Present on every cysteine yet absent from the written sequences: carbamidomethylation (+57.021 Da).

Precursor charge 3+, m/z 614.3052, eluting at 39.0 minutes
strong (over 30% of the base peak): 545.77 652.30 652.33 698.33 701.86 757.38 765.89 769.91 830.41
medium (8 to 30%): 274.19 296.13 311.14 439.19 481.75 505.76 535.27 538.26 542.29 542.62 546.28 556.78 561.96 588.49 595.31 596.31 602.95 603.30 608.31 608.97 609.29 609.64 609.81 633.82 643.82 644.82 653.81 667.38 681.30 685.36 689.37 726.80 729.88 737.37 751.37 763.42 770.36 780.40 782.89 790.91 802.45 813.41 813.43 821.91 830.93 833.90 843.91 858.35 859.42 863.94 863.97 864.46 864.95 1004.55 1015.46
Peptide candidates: unknown
Observed mass: 1839.894 Da

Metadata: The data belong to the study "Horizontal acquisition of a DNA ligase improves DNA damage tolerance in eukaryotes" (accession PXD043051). The sample under study is from Adineta vaga. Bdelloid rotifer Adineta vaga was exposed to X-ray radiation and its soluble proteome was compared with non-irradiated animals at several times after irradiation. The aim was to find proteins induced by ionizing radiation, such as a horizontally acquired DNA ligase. The sample: material: whole animal soluble protein extract. Digestion enzyme: trypsin. MS used: timsTOF Pro.